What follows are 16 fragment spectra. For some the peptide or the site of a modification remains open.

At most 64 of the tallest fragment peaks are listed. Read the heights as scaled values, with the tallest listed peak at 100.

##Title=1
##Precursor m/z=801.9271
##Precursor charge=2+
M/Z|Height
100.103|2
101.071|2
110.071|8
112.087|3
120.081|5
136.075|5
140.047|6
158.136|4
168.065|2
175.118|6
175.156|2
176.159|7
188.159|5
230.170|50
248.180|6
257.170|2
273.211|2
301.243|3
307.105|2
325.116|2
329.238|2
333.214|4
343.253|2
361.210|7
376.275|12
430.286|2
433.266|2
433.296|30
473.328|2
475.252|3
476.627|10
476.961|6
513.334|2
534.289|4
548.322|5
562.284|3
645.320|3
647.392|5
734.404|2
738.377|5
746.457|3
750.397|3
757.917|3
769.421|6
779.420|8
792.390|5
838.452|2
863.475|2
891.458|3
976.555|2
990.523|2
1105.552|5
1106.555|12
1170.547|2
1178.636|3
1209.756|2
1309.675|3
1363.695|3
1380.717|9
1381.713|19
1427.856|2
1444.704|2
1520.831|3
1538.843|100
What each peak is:
y1+ +K(tmt) 376.275
y2+ +G 433.296
y3+ +D 548.322
y4+ +V 647.392
y5+ +V 746.457
b1+ +(tmt)-M 361.210
b2+ +N 475.252
b3+ +S 562.284
b4-CH4SO+ 645.320
b5-CH4SO+ 792.390
b6-CH4SO+ 891.458
b7-CH4SO+ 990.523
b8-CH4SO+ 1105.552
a1+ 333.214
a3+ 534.289
p-CH4SO++ 769.421
imm(F) 120.081
intact tag 230.170
b8-CH4SO+ M+1 1106.555
ID: (tmt)-MNSM(ox)FVVDGK(tmt) selected as M+1, high

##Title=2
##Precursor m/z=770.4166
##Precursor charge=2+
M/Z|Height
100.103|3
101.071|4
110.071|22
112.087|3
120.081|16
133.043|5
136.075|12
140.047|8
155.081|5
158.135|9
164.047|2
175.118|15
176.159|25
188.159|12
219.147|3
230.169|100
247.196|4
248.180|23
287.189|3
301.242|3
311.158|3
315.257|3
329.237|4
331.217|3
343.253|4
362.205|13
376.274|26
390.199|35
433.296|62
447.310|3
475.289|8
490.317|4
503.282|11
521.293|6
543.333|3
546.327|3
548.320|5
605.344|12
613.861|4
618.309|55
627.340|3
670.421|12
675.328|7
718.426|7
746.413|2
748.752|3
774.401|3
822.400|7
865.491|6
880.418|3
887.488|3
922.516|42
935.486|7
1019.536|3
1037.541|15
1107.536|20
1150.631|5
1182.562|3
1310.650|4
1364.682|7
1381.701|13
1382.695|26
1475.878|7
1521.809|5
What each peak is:
y1+ +K(tmt) 376.274
y2+ +G 433.296
y3+ +D 548.320
y4+ +G 605.344
y5+ +L 718.426
y6+ +F 865.491
y7+ +G 922.516
y8+ +N(deam) 1037.541
y9+ +I 1150.631
b1+ +(tmt)-C(cam) 390.199
b2+ +I 503.282
b3+ +N(deam) 618.309
b4+ +G 675.328
b5+ +F 822.400
b6+ +L 935.486
b8+ +GD 1107.536
y8-H2O+ 1019.536
a1+ 362.205
a2+ 475.289
imm(F) 120.081
imm(C(cam)) 133.043
intact tag 230.169
ID: (tmt)-C(cam)IN(deam)GFLGDGK(tmt), high

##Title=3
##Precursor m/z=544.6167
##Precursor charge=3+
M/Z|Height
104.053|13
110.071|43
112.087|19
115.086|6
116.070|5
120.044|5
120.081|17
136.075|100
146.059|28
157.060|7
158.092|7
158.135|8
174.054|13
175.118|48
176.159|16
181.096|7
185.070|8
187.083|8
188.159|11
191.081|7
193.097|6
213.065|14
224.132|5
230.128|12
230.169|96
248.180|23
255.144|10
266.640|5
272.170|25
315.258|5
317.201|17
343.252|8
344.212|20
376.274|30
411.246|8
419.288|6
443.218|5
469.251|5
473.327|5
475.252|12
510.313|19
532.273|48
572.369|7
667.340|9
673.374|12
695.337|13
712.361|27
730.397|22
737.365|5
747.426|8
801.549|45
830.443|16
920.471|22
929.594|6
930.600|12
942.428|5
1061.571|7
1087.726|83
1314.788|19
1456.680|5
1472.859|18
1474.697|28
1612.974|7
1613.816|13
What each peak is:
y1+ +R 175.118
y2+ +P 272.170
y6+ 747.426
y7++ +W(kyn) 469.251
b1+ +(tmt)-N 344.212
b2+ +M 475.252
b3+ +G 532.273
b4+ +Y 695.337
b6+ +W(kyn)G 942.428
y1-NH3+ 158.092
y2-NH3+ 255.144
y3-NH3+ 411.246
y4-NH3+ 510.313
y5-NH3+ 673.374
y6-NH3+ 730.397
y7-NH3+ 920.471
a4+ 667.340
imm(M) 104.053
imm(R-NH3) 112.087
imm(Y) 136.075
intact tag 230.169
ID: (tmt)-NMGYW(kyn)GYVRPR, fairly high

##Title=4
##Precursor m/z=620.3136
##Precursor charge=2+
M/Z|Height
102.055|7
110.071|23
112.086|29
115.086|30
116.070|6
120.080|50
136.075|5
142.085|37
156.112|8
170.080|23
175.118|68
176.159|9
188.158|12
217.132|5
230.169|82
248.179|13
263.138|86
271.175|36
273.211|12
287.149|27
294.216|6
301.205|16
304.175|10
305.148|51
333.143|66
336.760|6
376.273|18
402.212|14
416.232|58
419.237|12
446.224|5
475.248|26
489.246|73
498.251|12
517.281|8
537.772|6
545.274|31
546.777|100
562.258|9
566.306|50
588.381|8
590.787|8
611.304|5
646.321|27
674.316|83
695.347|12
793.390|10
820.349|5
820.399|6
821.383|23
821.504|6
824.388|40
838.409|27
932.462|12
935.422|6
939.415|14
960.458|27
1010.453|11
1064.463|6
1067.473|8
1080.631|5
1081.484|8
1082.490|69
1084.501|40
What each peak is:
y2+ +PF 263.138
y3+ +R 419.237
y4+ +F 566.306
y5+ +E 695.347
y6+ +E 824.388
y7+ +D 939.415
b1+ +(tmt)-A 301.205
b2+ +D 416.232
b3+ +E 545.274
b4+ +E 674.316
b5+ +F 821.383
b6++ +R 489.246
b7++ +P 537.772
y3-NH3+ 402.212
b6-NH3+ 960.458
a1+ 273.211
a3+ 517.281
a4+ 646.321
a5+ 793.390
p-H2O++ 611.304
int(EEFR) 562.258
imm(E) 102.055
imm(R-NH3) 112.086
imm(F) 120.080
intact tag 230.169
ID: (tmt)-ADEEFRPF, high

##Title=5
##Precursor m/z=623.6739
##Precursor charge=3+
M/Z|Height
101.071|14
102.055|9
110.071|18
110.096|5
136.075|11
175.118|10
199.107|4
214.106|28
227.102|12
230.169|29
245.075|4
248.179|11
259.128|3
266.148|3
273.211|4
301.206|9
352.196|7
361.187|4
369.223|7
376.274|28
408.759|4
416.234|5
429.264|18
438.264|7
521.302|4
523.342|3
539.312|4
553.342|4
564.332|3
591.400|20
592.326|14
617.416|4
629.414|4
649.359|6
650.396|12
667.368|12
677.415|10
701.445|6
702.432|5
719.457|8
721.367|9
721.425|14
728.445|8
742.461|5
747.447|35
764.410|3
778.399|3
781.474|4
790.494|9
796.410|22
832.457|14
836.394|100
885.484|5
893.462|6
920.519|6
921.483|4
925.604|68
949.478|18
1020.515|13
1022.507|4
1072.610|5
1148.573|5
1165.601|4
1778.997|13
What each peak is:
y1+ +R 175.118
y3+ +PP 369.223
y5+ +AL 553.342
y6+ +P 650.396
y7+ +P 747.447
y10+ +PEV 1072.610
b1+ +(tmt)-A 301.206
b2+ +H 438.264
b3+ +T 539.312
b4+ +Q 667.368
b5+ +E 796.410
b6+ +P 893.462
b7+ +E 1022.507
y3-NH3+ 352.196
y11-H2O++ 592.326
b3-H2O+ 521.302
b4-H2O+ 649.359
b5-H2O+ 778.399
a1+ 273.211
int(PPA) 266.148
imm(Q) 101.071
imm(E) 102.055
imm(H) 110.071
intact tag 230.169
ID: (tmt)-AHTQEPEVPPALPPR selected as M+1, fairly high

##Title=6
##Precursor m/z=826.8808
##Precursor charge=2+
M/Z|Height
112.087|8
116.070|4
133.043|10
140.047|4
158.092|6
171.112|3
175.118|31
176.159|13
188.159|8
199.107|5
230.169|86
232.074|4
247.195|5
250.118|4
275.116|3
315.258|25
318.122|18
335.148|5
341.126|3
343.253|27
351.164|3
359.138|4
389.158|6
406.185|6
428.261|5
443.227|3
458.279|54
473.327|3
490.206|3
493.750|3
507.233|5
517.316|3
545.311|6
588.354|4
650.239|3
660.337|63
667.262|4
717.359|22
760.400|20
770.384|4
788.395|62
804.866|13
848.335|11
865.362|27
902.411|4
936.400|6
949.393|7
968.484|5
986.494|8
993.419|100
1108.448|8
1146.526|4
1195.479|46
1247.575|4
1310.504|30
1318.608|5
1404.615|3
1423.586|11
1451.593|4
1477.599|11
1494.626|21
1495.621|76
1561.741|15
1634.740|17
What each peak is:
y1+ +R 175.118
y2+ +C(cam) 335.148
y3+ +A 406.185
y4+ +T 507.233
y5+ +C(cam) 667.262
y7+ +PT 865.362
y8+ +A 936.400
y9+ +G 993.419
y10+ +D 1108.448
y11+ +S 1195.479
y12+ +D 1310.504
b1+ +(tmt)-I 343.253
b2+ +D 458.279
b3+ +S 545.311
b4+ +D 660.337
b5+ +G 717.359
b6+ +A 788.395
b8+ +PT 986.494
b9+ +C(cam) 1146.526
b10+ +T 1247.575
b11+ +A 1318.608
y1-NH3+ 158.092
y2-NH3+ 318.122
y3-NH3+ 389.158
y4-NH3+ 490.206
y5-NH3+ 650.239
y7-NH3+ 848.335
b6-H2O+ 770.384
b8-H2O+ 968.484
a1+ 315.258
a3+ 517.316
a6+ 760.400
int(PT-CO) 171.112
int(PT) 199.107
int(AC(cam)) 232.074
int(PTC(cam)-H2O) 341.126
int(PTC(cam)) 359.138
imm(R-NH3) 112.087
imm(C(cam)) 133.043
intact tag 230.169
ID: (tmt)-IDSDGAPTC(cam)TAC(cam)R, high

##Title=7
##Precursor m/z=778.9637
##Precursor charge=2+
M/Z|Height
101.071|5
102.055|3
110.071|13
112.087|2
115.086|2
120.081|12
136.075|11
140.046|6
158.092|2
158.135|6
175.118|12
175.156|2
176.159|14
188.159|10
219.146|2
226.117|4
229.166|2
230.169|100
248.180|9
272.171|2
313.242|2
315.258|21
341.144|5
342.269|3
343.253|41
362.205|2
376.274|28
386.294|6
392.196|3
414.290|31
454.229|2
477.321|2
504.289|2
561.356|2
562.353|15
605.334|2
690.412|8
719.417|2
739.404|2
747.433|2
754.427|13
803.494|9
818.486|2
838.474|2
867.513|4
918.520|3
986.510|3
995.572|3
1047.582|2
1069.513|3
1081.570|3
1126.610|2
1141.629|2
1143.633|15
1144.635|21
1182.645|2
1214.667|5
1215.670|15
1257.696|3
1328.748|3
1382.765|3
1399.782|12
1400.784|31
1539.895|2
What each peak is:
y1+ +K(tmt) 376.274
y2+ +W 562.353
y3+ +Q 690.412
y4+ +L 803.494
y5+ +D 918.520
y7+ +PQ 1143.633
y8+ +A 1214.667
b1+ +(tmt)-I 343.253
b2+ +A 414.290
b5+ +PQD 754.427
b6+ +L 867.513
b7+ +Q 995.572
y7-NH3+ 1126.610
a1+ 315.258
a2+ 386.294
int(PQD) 341.144
int(PQDL) 454.229
imm(Q) 101.071
intact tag 230.169
y7+ M+1 1144.635
ID: (tmt)-IAPQDLQWK(tmt), high

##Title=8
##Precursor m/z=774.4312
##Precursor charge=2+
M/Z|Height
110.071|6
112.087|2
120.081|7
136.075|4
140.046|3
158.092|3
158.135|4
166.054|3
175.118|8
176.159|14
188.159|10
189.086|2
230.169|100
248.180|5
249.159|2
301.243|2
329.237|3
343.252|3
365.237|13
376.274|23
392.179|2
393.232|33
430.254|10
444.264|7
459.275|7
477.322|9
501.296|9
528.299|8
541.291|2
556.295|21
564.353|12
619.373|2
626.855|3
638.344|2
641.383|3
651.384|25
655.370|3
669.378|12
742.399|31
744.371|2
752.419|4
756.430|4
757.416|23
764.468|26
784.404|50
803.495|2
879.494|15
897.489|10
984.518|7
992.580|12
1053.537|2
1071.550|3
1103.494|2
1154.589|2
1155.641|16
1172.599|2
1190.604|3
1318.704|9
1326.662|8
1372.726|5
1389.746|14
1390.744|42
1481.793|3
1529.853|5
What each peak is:
y1+ +K(tmt) 376.274
y2+ +T 477.322
y3+ +S 564.353
y4+ +S 651.384
y5+ +I 764.468
y6+ +D 879.494
y7+ +L 992.580
y8+ +Y 1155.641
b1+ +(tmt)-Y 393.232
b2+ +Y 556.295
b3+ +L 669.378
b4+ +D 784.404
b5+ +I 897.489
b6+ +S 984.518
b7+ +S 1071.550
b8+ +T 1172.599
b7-H2O+ 1053.537
b8-H2O+ 1154.589
a1+ 365.237
a2+ 528.299
a3+ 641.383
int(ST) 189.086
int(YLD) 392.179
imm(Y) 136.075
intact tag 230.169
ID: (tmt)-YYLDISSTK(tmt), fairly high

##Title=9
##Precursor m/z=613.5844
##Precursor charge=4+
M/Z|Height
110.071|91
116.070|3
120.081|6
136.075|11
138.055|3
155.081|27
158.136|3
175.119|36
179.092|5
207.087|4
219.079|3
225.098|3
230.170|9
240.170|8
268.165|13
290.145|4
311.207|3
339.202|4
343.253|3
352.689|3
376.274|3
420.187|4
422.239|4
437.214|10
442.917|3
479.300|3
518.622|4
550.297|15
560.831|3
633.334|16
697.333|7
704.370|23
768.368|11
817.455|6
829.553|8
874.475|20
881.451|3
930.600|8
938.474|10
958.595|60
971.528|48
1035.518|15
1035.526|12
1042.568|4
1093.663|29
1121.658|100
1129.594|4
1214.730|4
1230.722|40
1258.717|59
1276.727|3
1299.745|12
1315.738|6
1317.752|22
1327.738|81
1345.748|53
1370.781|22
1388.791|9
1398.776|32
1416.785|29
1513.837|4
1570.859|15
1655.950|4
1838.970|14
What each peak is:
y1+ +R 175.119
y2+ +D 290.145
y3+ +F 437.214
y4+ +L 550.297
y5+ +M(ox) 697.333
y6+ +A 768.368
y7+ +L 881.451
y8+ +G 938.474
y9+ +P 1035.526
b1+ +(tmt)-I 343.253
b3+ +K(tmt)E 829.553
b4+ +E 958.595
b5+ +Y 1121.658
b6+ +H 1258.717
b7+ +S 1345.748
b8+ +A 1416.785
b9+ +P 1513.837
b10+ +G 1570.859
y3-NH3+ 420.187
y5-CH4SO+ 633.334
y6-CH4SO+ 704.370
y7-CH4SO+ 817.455
y8-CH4SO+ 874.475
y9-CH4SO+ 971.528
y10-CH4SO+ 1042.568
y11-CH4SO+ 1129.594
b7-H2O+ 1327.738
b8-H2O+ 1398.776
a4+ 930.600
a5+ 1093.663
a6+ 1230.722
a7+ 1317.752
a8+ 1388.791
int(PG) 155.081
int(HS-H2O) 207.087
int(AM(ox)) 219.079
int(HS) 225.098
int(PGL) 268.165
int(APGL) 339.202
imm(H) 110.071
imm(F) 120.081
imm(Y) 136.075
intact tag 230.170
ID: (tmt)-IK(tmt)EEYHSAPGLAM(ox)LFDR, high

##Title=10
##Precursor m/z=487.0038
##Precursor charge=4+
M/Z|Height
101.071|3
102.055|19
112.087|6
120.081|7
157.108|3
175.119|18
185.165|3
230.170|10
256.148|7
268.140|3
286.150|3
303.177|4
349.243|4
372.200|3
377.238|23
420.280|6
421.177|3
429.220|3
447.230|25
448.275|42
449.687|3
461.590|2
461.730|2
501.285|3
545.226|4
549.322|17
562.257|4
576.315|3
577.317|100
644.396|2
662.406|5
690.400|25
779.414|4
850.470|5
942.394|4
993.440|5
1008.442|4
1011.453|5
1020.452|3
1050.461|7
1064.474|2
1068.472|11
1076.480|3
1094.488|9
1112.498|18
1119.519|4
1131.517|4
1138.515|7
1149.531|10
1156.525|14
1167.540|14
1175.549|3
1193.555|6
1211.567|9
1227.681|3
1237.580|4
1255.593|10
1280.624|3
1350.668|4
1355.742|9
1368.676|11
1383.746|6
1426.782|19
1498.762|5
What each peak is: nothing assigned
ID: unknown

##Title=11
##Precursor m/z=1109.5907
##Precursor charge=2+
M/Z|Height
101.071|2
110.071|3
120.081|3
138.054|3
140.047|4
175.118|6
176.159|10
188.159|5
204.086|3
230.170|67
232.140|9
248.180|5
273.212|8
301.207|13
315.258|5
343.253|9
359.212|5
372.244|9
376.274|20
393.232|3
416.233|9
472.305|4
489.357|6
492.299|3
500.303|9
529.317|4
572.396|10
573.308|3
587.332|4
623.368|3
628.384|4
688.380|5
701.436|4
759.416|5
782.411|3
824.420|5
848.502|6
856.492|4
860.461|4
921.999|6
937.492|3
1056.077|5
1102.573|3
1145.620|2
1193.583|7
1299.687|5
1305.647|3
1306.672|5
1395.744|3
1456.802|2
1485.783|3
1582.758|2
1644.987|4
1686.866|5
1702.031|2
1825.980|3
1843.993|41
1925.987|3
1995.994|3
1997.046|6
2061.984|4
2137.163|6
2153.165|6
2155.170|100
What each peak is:
y1+ +K(tmt) 376.274
y2+ +L 489.357
b1+ +(tmt)-A 301.207
b2+ +A 372.244
b3+ +Q 500.303
b4+ +S 587.332
b5+ +T 688.380
b6+ +A 759.416
b7+ +T 860.461
y3-CH4SO+ 572.396
y4-CH4SO+ 701.436
y5-CH4SO+ 848.502
a1+ 273.212
a3+ 472.305
imm(Q) 101.071
imm(F) 120.081
intact tag 230.170
ID: (tmt)-AAQSTATTC(cam)AIFEM(ox)LK(tmt) selected as M+1, high

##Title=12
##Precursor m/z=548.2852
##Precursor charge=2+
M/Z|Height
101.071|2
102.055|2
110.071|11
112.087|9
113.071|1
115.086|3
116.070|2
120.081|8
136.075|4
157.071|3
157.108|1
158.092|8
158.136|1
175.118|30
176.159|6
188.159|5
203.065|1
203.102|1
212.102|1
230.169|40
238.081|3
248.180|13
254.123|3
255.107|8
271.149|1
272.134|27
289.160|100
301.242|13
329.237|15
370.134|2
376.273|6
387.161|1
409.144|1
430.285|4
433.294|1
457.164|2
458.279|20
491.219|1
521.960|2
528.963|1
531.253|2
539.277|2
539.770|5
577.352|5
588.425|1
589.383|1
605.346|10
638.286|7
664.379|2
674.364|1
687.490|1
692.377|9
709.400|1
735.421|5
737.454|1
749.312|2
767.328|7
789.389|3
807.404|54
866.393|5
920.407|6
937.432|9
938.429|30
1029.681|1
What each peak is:
y1+ +R 175.118
y2+ +N 289.160
y4+ +SN(deam) 491.219
y5+ +F 638.286
y6+ +E 767.328
b1+ +(tmt)-V 329.237
b2+ +E 458.279
b3+ +F 605.346
b4+ +S 692.377
b5+ +N(deam) 807.404
y1-H2O+ 157.108
y1-NH3+ 158.092
y2-H2O+ 271.149
y2-NH3+ 272.134
y3-NH3+ 387.161
y6-H2O+ 749.312
b4-H2O+ 674.364
b5-H2O+ 789.389
a1+ 301.242
a2+ 430.285
a3+ 577.352
a4+ 664.379
p-H2O++ 539.277
p-NH3++ 539.770
int(SN(deam)) 203.065
imm(E) 102.055
imm(R-NH3) 112.087
imm(F) 120.081
intact tag 230.169
ID: (tmt)-VEFSN(deam)NR, high

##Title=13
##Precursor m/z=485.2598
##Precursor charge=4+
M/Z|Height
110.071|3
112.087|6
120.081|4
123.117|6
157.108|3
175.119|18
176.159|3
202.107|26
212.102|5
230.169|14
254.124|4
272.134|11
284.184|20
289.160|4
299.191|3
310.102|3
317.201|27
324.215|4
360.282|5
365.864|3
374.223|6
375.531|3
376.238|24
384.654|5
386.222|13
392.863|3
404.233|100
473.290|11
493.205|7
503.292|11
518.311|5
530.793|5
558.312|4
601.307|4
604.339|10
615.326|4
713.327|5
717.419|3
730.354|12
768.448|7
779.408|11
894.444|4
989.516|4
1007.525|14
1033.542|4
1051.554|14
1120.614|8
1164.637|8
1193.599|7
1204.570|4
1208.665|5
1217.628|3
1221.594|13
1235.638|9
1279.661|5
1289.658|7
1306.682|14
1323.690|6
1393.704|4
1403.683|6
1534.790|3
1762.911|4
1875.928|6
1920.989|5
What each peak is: nothing assigned
ID: unassigned

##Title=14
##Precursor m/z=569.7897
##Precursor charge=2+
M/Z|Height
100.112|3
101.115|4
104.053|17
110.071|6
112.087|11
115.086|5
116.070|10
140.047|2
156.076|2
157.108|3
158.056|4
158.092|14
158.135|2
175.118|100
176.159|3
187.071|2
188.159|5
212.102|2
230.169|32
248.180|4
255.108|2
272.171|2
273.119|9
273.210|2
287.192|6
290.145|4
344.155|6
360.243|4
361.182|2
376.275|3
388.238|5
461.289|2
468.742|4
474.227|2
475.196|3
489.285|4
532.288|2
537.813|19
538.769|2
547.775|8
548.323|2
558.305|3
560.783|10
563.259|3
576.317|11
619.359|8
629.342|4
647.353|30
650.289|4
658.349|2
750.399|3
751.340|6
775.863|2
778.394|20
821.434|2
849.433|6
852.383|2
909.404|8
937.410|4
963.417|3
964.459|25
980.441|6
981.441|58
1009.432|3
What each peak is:
y1+ +R 175.118
y2+ +D 290.145
y3+ +A 361.182
y5+ +AM 563.259
y6+ +S 650.289
y7+ +T 751.340
y8+ +T 852.383
b1+ +(tmt)-G 287.192
b2+ +T 388.238
b3+ +T 489.285
b4+ +S 576.317
b5+ +A 647.353
b6+ +M 778.394
b7+ +A 849.433
b8+ +D 964.459
y1-H2O+ 157.108
y1-NH3+ 158.092
y2-NH3+ 273.119
y3-NH3+ 344.155
y4-NH3+ 475.196
b4-H2O+ 558.305
b5-H2O+ 629.342
a2+ 360.243
a3+ 461.289
a4+ 548.323
a5+ 619.359
a6+ 750.399
a7+ 821.434
p-H2O++ 560.783
int(AD) 187.071
imm(M) 104.053
imm(R-NH3) 112.087
intact tag 230.169
ID: (tmt)-GTTSAMADR, high

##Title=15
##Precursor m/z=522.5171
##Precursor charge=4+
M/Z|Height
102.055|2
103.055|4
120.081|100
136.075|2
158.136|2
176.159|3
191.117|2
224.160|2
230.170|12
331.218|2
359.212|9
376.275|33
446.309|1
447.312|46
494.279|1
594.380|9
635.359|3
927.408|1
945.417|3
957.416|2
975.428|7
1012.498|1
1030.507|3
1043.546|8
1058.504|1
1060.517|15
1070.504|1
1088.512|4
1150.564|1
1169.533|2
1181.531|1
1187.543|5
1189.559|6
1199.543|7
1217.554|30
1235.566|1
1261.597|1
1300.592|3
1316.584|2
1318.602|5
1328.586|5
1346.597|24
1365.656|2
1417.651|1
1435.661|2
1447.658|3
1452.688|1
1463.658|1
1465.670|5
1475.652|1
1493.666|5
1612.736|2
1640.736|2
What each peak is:
y1+ +K(tmt) 376.275
y2+ +A 447.312
y2++ 224.160
y3+ +F 594.380
y7+ 1150.564
y9+ +SQ 1365.656
y10+ +S 1452.688
b1+ +(tmt)-E 359.212
b3+ +YL 635.359
b8+ 1217.554
b9+ +E 1346.597
b10+ +F 1493.666
b11+ +F 1640.736
y8-NH3+ 1261.597
y10-NH3+ 1435.661
b8-H2O+ 1199.543
b9-H2O+ 1328.586
b10-H2O+ 1475.652
a1+ 331.218
a2+ 494.279
a8+ 1189.559
a9+ 1318.602
a10+ 1465.670
a11+ 1612.736
imm(E) 102.055
imm(F) 120.081
imm(Y) 136.075
intact tag 230.170
ID: (tmt)-EYLSSQLEEFFAK(tmt) and a calcium ion in place of two protons (+37.947 Da), position not fixed by the fragments, fairly high

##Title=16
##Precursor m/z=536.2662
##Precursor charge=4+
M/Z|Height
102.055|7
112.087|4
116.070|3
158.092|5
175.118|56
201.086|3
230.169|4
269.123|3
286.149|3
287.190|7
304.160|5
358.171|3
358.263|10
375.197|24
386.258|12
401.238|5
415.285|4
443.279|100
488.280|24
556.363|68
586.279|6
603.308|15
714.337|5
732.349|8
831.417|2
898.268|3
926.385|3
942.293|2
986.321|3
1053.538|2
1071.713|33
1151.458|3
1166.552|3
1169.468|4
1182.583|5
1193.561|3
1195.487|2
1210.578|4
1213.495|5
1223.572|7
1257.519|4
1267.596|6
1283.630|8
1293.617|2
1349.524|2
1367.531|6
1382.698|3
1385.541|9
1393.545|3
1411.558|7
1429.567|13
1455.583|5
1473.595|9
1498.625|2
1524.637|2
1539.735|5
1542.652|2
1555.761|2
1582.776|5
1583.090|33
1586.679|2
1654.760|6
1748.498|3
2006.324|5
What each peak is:
y1+ +R 175.118
y2+ +E 304.160
y3+ +A 375.197
y4+ +I 488.280
y5+ +D 603.308
y6+ +E 732.349
y7+ +V 831.417
y13+ 1473.595
y14+ +I 1586.679
b1+ +(tmt)-G 287.190
b2+ +V 386.258
b3+ +G 443.279
b4+ +I 556.363
b10+ 1210.578
b13+ +TVE 1539.735
b14+ +D 1654.760
y1-NH3+ 158.092
y2-H2O+ 286.149
y3-NH3+ 358.171
y5-NH3+ 586.279
y6-H2O+ 714.337
y13-H2O+ 1455.583
b11-H2O+ 1293.617
a2+ 358.263
a3+ 415.285
a10+ 1182.583
int(AE) 201.086
imm(E) 102.055
imm(R-NH3) 112.087
intact tag 230.169
ID: (tmt)-GVGIISEGTETVEDIAER and a calcium ion in place of two protons (+37.947 Da), position not fixed by the fragments, fairly high

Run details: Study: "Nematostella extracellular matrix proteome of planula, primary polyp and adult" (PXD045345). Origin (species): Nematostella vectensis. The protease used was trypsin. Instrument = Q Exactive.